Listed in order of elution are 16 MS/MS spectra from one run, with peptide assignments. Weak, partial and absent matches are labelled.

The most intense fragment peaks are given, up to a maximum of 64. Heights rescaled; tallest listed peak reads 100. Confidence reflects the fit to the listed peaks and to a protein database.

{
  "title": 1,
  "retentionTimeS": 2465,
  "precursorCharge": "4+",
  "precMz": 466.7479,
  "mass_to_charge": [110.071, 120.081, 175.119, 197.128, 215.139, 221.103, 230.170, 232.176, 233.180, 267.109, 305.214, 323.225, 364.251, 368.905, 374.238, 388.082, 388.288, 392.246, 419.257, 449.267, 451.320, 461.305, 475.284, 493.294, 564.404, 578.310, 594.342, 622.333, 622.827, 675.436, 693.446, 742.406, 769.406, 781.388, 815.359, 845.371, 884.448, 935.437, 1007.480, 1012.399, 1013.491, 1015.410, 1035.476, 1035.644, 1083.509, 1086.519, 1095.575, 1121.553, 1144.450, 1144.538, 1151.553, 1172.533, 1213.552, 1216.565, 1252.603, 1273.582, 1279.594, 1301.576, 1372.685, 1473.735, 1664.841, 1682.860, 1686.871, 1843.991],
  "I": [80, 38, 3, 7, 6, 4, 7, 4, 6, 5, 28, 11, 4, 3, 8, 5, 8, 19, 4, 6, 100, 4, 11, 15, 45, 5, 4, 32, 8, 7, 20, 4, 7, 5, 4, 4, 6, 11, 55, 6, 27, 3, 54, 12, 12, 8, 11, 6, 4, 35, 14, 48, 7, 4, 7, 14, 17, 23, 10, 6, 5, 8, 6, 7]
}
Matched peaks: 110.071 -> immonium H; 120.081 -> immonium F; 267.109 -> HE internal; 305.214 -> cleaved tag; 364.251 -> a1; 392.246 -> b1; 451.320 -> y1; 475.284 -> b2-H2O; 493.294 -> b2; 564.404 -> y2; 594.342 -> a3; 622.333 -> b3; 675.436 -> y3-H2O; 693.446 -> y3; 769.406 -> b4; 1095.575 -> y6
Possible identities:
1) (tmtpro)-STEFNEHELK(tmtpro) with a sodium ion in place of a proton (+21.982 Da) (unlocalised) (probable)
Neutral mass: 1862.962 Da

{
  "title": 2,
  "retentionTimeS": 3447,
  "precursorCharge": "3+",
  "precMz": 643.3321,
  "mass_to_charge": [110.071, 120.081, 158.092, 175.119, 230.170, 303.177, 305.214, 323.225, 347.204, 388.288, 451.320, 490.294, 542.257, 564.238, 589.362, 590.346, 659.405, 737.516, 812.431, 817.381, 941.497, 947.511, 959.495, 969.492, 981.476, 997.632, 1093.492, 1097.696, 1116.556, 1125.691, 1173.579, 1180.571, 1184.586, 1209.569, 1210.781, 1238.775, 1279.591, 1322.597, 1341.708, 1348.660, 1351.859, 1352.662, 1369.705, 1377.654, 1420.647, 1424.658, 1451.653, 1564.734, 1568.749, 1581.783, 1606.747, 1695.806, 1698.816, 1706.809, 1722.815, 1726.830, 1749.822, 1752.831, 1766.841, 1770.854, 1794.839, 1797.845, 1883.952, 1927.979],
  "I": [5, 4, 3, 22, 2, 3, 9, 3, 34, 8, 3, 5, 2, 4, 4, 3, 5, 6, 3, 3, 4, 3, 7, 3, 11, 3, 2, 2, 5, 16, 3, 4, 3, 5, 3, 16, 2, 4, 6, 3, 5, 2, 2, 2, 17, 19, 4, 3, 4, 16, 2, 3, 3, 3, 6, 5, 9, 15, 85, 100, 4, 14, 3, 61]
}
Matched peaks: 120.081 -> immonium F; 158.092 -> y1-NH3; 175.119 -> y1; 305.214 -> cleaved tag; 347.204 -> y3; 490.294 -> b2; 542.257 -> y5-NH3; 589.362 -> b3; 812.431 -> y8; 941.497 -> a6; 959.495 -> y9; 969.492 -> b6; 1093.492 -> y10-NH3; 1116.556 -> b7; 1173.579 -> b8; 1322.597 -> y12-NH3; 1341.708 -> a10; 1369.705 -> b10; 1581.783 -> b12; 1927.979 -> precursor
Possible identities:
1) (tmtpro)-NAVTQEFGPVPDTAR with a sodium ion in place of a proton (+21.982 Da) (unlocalised) (probable)
Neutral mass: 1926.974 Da

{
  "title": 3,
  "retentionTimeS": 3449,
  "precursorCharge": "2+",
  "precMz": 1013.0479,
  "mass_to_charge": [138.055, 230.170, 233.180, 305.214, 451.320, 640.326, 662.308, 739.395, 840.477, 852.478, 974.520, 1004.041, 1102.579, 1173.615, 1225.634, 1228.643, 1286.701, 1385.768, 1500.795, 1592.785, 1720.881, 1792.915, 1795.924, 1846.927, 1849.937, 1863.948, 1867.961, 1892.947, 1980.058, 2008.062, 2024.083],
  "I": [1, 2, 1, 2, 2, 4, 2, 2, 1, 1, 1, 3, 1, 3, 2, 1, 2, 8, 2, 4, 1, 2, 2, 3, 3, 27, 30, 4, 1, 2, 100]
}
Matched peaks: no ion series assigned
Possible identities: none found
Neutral mass: 2024.081 Da

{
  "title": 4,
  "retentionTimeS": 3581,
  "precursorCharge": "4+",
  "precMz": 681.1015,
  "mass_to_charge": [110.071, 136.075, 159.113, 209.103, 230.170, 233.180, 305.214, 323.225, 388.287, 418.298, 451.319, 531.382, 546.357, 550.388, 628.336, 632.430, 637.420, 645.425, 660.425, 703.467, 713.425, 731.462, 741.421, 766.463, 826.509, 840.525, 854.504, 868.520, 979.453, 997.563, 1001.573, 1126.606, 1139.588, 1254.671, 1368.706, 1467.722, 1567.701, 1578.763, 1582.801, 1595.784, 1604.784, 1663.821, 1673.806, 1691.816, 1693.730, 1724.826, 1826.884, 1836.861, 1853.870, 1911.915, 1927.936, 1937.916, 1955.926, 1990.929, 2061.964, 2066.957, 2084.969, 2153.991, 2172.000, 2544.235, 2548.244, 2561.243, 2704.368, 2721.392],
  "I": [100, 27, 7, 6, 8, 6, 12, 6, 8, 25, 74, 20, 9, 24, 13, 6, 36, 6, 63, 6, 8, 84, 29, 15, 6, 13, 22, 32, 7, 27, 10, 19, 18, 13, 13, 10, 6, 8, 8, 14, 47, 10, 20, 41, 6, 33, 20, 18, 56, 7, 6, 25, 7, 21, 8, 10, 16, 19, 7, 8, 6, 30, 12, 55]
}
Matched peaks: 110.071 -> immonium H; 136.075 -> immonium Y; 209.103 -> AH internal; 305.214 -> cleaved tag; 418.298 -> b1; 451.319 -> y1; 531.382 -> b2; 550.388 -> y2; 632.430 -> a3; 637.420 -> y3; 660.425 -> b3; 703.467 -> a4; 731.462 -> b4; 766.463 -> y4; 840.525 -> a5; 868.520 -> b5; 997.563 -> b6; 1126.606 -> b7; 1254.671 -> b8; 1368.706 -> b9; 1467.722 -> y10; 1578.763 -> y11-NH3; 1595.784 -> y11; 1604.784 -> b11; 1663.821 -> a12; 1673.806 -> b12-H2O; 1691.816 -> b12; 1724.826 -> y12; 1836.861 -> b13-H2O; 1853.870 -> y13; 1927.936 -> a14; 1937.916 -> b14-H2O; 1955.926 -> b14; 1990.929 -> y14; 2061.964 -> y15; 2066.957 -> b15-H2O; 2084.969 -> b15; 2153.991 -> b16-H2O; 2172.000 -> b16; 2721.392 -> precursor
Possible identities:
1) (tmtpro)-LLEAHEEQNVDSYTESVK(tmtpro) with a sodium ion in place of a proton (+21.982 Da) (unlocalised) (probable)
Neutral mass: 2720.377 Da

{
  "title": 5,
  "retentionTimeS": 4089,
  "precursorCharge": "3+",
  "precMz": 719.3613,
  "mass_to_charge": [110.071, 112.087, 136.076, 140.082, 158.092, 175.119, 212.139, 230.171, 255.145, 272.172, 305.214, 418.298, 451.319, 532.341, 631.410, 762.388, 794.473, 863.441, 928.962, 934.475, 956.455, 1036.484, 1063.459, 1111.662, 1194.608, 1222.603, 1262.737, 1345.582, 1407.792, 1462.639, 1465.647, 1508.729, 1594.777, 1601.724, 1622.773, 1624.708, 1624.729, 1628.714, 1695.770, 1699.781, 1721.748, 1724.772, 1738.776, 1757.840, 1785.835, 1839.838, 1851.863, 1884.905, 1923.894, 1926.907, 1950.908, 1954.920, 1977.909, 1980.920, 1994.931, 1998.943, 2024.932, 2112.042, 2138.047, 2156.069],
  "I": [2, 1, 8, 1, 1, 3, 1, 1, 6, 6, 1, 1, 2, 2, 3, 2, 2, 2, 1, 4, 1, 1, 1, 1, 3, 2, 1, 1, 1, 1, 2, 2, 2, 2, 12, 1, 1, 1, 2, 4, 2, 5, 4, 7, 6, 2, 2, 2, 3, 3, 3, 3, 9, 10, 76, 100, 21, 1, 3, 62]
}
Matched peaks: 112.087 -> immonium R-NH3; 136.076 -> immonium Y; 158.092 -> y1-NH3; 175.119 -> y1; 255.145 -> y2-NH3; 272.172 -> y2; 305.214 -> cleaved tag; 418.298 -> b1; 532.341 -> b2; 631.410 -> b3; 762.388 -> y7; 794.473 -> b4; 863.441 -> y8; 934.475 -> y9; 1194.608 -> a7; 1222.603 -> b7; 1345.582 -> y12-NH3; 1508.729 -> b11; 1594.777 -> a12; 1622.773 -> b12; 1624.729 -> y14; 1721.748 -> y15-NH3; 1738.776 -> y15; 1757.840 -> a13; 1785.835 -> b13; 1884.905 -> b14; 2156.069 -> precursor
Possible identities:
1) (tmtpro)-INVYYNEATGGNYVPR with a sodium ion in place of a proton (+21.982 Da) (unlocalised) (probable)
Neutral mass: 2155.062 Da

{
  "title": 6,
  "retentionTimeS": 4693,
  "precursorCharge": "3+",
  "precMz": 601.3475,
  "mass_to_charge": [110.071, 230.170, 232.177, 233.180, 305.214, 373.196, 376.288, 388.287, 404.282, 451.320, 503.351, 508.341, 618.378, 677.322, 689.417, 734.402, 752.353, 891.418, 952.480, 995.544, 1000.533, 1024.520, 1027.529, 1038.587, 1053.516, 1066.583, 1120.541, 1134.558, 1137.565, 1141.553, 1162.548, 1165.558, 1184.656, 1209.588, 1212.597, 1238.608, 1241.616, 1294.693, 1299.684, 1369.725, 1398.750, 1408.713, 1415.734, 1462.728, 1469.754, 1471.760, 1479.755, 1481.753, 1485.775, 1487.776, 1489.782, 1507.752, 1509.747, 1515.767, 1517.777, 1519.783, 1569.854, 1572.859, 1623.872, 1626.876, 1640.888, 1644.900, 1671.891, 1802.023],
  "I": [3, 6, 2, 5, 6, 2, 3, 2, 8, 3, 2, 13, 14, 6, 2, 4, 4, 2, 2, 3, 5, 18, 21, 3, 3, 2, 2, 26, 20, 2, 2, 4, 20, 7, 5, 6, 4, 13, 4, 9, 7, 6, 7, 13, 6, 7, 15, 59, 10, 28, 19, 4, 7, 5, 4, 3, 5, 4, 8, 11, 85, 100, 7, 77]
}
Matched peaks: no ion series assigned
Possible identities: none found
Neutral mass: 1801.021 Da

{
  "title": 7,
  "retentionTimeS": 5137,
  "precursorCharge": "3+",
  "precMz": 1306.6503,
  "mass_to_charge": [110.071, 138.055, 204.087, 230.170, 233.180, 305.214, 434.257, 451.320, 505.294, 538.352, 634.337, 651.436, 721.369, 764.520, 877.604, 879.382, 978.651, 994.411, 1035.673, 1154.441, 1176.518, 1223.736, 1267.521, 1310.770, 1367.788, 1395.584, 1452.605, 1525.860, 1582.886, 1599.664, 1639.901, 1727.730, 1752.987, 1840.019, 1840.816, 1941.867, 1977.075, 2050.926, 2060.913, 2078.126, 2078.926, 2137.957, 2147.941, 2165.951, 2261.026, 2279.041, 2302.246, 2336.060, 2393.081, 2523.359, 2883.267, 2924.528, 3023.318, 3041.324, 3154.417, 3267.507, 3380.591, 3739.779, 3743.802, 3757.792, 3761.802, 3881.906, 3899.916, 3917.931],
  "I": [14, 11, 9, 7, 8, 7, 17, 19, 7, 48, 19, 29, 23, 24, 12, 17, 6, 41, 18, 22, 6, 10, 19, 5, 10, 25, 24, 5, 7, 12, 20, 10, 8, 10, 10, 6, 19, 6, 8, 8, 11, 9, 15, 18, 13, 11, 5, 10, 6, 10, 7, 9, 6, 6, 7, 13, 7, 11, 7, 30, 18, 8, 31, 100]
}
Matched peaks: 110.071 -> immonium H; 305.214 -> cleaved tag; 434.257 -> b1; 451.320 -> y1; 538.352 -> y2; 651.436 -> y3; 764.520 -> y4; 877.604 -> y5; 879.382 -> b5; 978.651 -> y6; 994.411 -> b6; 1035.673 -> y7; 1154.441 -> b7; 1223.736 -> y9; 1267.521 -> b8; 1310.770 -> y10; 1367.788 -> y11; 1395.584 -> b9; 1452.605 -> b10; 1525.860 -> y13; 1582.886 -> y14; 1599.664 -> b11; 1639.901 -> y15; 1727.730 -> b12; 1752.987 -> y16; 1840.019 -> y17; 1840.816 -> b13; 1941.867 -> b14; 1977.075 -> y18; 2050.926 -> a15; 2060.913 -> b15-H2O; 2078.126 -> y19; 2078.926 -> b15; 2137.957 -> a16; 2147.941 -> b16-H2O; 2165.951 -> b16; 2261.026 -> b17-H2O; 2279.041 -> b17; 2302.246 -> y21-NH3; 2336.060 -> b18; 2393.081 -> b19; 2523.359 -> y23; 2883.267 -> b25; 2924.528 -> y26; 3023.318 -> b27-H2O; 3041.324 -> b27; 3154.417 -> b28; 3267.507 -> b29; 3380.591 -> b30; 3917.931 -> precursor
Possible identities:
1) (tmtpro)-ES(-h2o)ESC(cam)DC(cam)LQGFQLTHSLGGGTGSGMGTLLISK(tmtpro) (outside chance)
2) (tmtpro)-ESES(-h2o)C(cam)DC(cam)LQGFQLTHSLGGGTGSGMGTLLISK(tmtpro) (outside chance)
3) (tmtpro)-ESE(-h2o)SC(cam)DC(cam)LQGFQLTHSLGGGTGSGMGTLLISK(tmtpro) (outside chance)
4) (tmtpro)-ESESC(cam)D(-h2o)C(cam)LQGFQLTHSLGGGTGSGMGTLLISK(tmtpro) (outside chance)
The fragments leave the site open.
Neutral mass: 3916.929 Da

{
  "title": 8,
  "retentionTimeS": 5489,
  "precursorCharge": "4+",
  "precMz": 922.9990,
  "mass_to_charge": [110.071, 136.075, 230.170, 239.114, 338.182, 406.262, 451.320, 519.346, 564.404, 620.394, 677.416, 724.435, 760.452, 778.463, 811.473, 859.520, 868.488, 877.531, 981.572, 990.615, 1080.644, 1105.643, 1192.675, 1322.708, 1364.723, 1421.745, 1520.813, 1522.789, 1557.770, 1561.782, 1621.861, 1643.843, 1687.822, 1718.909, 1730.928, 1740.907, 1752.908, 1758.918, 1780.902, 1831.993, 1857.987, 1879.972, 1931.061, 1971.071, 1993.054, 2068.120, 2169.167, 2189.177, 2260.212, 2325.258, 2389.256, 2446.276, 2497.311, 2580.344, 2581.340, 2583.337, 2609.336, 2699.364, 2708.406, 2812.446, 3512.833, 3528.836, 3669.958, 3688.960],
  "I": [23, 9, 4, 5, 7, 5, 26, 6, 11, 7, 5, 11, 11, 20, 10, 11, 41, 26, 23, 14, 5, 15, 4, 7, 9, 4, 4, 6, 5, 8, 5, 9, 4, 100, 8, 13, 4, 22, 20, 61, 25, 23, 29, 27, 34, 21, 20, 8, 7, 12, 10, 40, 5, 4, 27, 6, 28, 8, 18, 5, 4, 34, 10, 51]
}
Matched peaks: 110.071 -> immonium H; 136.075 -> immonium Y; 239.114 -> TH internal; 338.182 -> VTH internal; 406.262 -> b1; 451.320 -> y1; 519.346 -> b2; 564.404 -> y2; 620.394 -> b3; 677.416 -> b4; 724.435 -> y3; 760.452 -> b5-H2O; 778.463 -> b5; 811.473 -> y4; 859.520 -> b6-H2O; 868.488 -> y5; 877.531 -> b6; 981.572 -> y6; 990.615 -> b7; 1080.644 -> y7; 1105.643 -> b8; 1192.675 -> b9; 1364.723 -> b11; 1421.745 -> b12; 1520.813 -> b13; 1522.789 -> y11; 1621.861 -> b14; 1718.909 -> y13; 1730.928 -> a15; 1740.907 -> b15-H2O; 1758.918 -> b15; 1831.993 -> y14; 1857.987 -> b16; 1931.061 -> y15; 1971.071 -> b17; 2068.120 -> b18; 2169.167 -> y17; 2325.258 -> y19; 2389.256 -> b21; 2446.276 -> b22; 2497.311 -> y21; 2581.340 -> a23; 2609.336 -> b23; 2699.364 -> y23; 2708.406 -> b24; 2812.446 -> y24; 3688.960 -> precursor
Possible identities:
1) (tmtpro)-TLTGTVIDSGDGVTHVIPVAEGYVIGSC(cam)IK(tmtpro) and a sodium ion in place of a proton (+21.982 Da), position not fixed by the fragments (probable)
Neutral mass: 3687.967 Da

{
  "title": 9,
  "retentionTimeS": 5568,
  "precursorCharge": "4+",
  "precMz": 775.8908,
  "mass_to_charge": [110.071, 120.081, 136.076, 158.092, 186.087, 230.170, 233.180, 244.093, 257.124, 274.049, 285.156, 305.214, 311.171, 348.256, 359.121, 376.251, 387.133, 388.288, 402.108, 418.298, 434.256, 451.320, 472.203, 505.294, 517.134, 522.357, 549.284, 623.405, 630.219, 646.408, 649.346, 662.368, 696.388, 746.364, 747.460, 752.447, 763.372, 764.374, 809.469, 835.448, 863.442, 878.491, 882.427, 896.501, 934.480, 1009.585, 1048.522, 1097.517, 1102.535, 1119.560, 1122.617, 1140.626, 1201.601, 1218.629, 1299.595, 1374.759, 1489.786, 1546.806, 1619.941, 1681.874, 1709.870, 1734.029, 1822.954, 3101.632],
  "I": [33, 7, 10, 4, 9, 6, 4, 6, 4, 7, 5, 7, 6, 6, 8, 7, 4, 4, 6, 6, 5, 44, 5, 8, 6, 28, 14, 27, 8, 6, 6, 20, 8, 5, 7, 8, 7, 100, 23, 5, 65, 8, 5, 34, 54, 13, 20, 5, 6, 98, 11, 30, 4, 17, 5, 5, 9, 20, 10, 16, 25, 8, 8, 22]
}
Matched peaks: no ion series assigned
Possible identities: none found
Neutral mass: 3099.534 Da

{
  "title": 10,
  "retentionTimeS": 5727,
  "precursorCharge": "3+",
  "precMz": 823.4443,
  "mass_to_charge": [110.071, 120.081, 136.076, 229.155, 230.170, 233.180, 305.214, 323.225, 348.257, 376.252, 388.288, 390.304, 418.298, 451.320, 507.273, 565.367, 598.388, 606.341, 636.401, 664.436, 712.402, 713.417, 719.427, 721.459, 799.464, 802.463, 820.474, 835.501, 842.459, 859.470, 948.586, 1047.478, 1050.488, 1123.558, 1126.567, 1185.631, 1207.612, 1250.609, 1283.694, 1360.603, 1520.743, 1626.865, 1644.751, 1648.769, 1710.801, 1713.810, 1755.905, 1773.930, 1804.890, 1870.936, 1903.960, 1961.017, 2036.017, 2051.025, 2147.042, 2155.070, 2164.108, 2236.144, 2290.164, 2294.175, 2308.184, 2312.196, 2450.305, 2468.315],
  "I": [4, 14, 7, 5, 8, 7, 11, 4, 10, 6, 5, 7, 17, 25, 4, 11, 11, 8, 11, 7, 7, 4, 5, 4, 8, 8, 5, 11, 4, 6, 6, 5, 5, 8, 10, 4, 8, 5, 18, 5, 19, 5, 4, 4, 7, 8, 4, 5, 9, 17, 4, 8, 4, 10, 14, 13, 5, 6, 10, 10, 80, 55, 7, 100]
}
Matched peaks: 120.081 -> immonium F; 305.214 -> cleaved tag; 390.304 -> a1; 418.298 -> b1; 451.320 -> y1; 565.367 -> b2; 598.388 -> y2; 664.436 -> b3; 713.417 -> y3; 721.459 -> b4; 835.501 -> b5; 842.459 -> y4; 948.586 -> b6; 1185.631 -> y7; 1283.694 -> b9; 1520.743 -> y10; 1626.865 -> b12; 1755.905 -> b13; 1804.890 -> y13; 1870.936 -> b14; 1903.960 -> y14; 2051.025 -> y15; 2468.315 -> precursor
Possible identities:
1) (tmtpro)-LFVGNLPTDITEEDFK(tmtpro) and a sodium ion in place of a proton (+21.982 Da), position not fixed by the fragments (probable)
Neutral mass: 2467.311 Da

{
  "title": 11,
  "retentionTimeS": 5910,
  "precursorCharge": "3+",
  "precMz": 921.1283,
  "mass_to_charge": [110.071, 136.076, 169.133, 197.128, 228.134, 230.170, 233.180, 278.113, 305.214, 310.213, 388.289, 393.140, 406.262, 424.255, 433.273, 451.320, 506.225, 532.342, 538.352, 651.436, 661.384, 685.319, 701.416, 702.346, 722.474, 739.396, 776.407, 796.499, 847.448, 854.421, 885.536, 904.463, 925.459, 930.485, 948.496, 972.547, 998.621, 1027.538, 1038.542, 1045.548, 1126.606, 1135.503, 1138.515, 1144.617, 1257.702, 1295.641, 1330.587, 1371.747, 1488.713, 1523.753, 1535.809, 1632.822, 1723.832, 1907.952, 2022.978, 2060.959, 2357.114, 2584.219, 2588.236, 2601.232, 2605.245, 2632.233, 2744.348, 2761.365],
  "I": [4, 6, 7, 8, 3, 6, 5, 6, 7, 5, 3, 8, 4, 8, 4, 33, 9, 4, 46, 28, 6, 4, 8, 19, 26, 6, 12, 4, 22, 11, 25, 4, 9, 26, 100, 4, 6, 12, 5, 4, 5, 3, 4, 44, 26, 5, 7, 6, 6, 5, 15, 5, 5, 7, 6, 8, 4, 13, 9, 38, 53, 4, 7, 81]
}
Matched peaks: 136.076 -> immonium Y; 305.214 -> cleaved tag; 406.262 -> b1; 451.320 -> y1; 701.416 -> y3; 739.396 -> b4; 854.421 -> b5; 925.459 -> b6; 1038.542 -> b7; 1488.713 -> b11; 1523.753 -> y10; 1723.832 -> y12; 1907.952 -> y14; 2022.978 -> y15; 2060.959 -> b16; 2761.365 -> precursor
Possible identities:
1) (tmtpro)-TAFDDAIAELDTLNEDSYK(tmtpro) plus a sodium ion in place of a proton (+21.982 Da), site not determined (outside chance)
Neutral mass: 2760.363 Da

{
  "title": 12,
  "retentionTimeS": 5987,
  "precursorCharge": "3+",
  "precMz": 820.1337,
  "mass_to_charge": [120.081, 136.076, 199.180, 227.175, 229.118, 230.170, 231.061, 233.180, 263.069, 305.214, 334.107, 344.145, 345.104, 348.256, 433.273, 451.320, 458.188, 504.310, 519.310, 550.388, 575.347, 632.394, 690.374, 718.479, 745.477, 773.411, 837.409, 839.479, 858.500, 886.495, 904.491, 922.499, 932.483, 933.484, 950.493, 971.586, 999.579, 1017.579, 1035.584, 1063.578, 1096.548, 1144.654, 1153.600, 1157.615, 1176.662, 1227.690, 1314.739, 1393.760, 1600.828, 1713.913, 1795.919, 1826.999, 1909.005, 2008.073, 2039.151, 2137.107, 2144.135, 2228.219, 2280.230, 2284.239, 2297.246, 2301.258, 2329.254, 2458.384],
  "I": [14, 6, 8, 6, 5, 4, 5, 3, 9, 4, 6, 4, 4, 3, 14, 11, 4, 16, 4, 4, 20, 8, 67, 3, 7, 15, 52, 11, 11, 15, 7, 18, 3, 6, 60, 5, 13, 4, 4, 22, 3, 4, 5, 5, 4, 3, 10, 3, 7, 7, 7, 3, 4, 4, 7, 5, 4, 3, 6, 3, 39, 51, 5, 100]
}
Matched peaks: no ion series assigned
Possible identities: unidentified
Neutral mass: 2457.379 Da

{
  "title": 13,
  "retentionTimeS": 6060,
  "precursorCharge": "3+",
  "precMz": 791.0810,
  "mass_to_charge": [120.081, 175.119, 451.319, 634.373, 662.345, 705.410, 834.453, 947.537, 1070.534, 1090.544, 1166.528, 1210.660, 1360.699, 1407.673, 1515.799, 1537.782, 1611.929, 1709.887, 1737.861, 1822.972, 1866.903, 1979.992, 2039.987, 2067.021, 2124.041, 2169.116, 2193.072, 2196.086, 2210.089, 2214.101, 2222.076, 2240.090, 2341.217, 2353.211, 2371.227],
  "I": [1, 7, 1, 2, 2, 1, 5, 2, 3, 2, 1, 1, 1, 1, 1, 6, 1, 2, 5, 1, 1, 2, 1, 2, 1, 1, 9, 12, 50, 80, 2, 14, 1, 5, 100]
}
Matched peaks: no ion series assigned
Possible identities: no reliable match
Neutral mass: 2370.221 Da

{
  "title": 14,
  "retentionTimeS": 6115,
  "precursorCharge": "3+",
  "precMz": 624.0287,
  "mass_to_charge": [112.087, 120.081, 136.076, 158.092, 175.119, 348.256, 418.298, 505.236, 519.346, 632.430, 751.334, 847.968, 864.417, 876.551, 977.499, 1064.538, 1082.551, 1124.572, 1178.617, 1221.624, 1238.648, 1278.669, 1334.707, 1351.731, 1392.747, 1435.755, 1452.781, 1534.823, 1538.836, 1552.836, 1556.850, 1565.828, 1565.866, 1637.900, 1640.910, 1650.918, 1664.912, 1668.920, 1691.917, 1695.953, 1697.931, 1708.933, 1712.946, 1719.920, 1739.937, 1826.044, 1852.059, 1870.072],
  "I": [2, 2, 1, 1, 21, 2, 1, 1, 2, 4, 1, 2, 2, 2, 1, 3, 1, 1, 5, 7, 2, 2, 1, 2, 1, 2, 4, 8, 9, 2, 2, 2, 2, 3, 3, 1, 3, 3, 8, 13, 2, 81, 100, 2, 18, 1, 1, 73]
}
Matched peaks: 112.087 -> immonium R-NH3; 120.081 -> immonium F; 158.092 -> y1-NH3; 175.119 -> y1; 418.298 -> b1; 519.346 -> b2; 632.430 -> b3; 751.334 -> y7-NH3; 864.417 -> y8-NH3; 876.551 -> b5; 977.499 -> y9-NH3; 1124.572 -> y10-NH3; 1221.624 -> y11-NH3; 1238.648 -> y11; 1334.707 -> y12-NH3; 1351.731 -> y12; 1435.755 -> y13-NH3; 1452.781 -> y13; 1695.953 -> b13; 1870.072 -> precursor
Possible identities:
1) (tmtpro)-LTLPFLLLQGSADR + a sodium ion in place of a proton (+21.982 Da) (site open) (uncertain)
Neutral mass: 1869.064 Da

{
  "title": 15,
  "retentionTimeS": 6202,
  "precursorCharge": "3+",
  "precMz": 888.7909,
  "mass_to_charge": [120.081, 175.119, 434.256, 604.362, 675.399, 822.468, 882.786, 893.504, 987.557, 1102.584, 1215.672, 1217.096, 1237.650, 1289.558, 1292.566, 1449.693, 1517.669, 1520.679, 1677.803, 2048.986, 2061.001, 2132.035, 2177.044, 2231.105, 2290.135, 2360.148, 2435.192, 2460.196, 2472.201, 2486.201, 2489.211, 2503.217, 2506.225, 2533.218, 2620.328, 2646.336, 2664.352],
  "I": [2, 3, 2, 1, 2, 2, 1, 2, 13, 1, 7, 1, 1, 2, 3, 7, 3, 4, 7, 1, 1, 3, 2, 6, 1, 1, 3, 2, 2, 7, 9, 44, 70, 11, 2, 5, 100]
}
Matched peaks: 120.081 -> immonium F; 175.119 -> y1; 434.256 -> b1; 604.362 -> b3; 675.399 -> b4; 822.468 -> b5; 882.786 -> precursor-H2O³⁺; 893.504 -> b6; 987.557 -> y9; 1102.584 -> y10; 1215.672 -> y11; 1449.693 -> b11; 1677.803 -> b13; 2048.986 -> b17; 2061.001 -> y19; 2132.035 -> y20; 2177.044 -> b18; 2231.105 -> y21; 2290.135 -> b19; 2664.352 -> precursor
Possible identities:
1) (tmtpro)-EVAAFAQFGSDLDAATQQLLSR and a sodium ion in place of a proton (+21.982 Da), position not fixed by the fragments (probable)
Neutral mass: 2663.351 Da

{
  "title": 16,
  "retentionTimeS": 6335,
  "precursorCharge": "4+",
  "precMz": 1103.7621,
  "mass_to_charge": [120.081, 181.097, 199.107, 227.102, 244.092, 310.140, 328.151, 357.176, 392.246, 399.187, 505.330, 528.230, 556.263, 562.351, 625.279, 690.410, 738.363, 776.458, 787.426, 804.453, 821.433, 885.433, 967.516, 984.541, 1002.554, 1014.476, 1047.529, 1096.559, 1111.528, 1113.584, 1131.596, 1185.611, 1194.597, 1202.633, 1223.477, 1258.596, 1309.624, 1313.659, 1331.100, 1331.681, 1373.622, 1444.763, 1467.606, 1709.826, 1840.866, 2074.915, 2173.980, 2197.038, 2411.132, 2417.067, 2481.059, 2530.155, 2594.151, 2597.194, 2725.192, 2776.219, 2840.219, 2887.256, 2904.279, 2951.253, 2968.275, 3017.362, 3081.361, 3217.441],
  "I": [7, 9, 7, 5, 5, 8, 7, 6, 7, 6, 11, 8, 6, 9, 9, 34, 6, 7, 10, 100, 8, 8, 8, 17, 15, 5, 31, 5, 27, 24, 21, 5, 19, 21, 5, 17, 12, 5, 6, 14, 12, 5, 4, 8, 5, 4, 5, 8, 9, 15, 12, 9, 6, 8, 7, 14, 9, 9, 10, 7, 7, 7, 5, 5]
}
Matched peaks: no ion series assigned
Possible identities: not identified
Neutral mass: 4411.019 Da

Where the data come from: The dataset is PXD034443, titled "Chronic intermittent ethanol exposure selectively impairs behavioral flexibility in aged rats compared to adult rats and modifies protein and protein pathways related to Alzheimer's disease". Material from Rattus norvegicus was analysed. Experimental condition: material: hippocampus; time: aged (70 weeks old at start); tmt mix: ethanol gavage and water gavage rats; fraction: 17. The enzyme used for digestion was trypsin. The mass spectrometer used for acquisition was Q Exactive HF.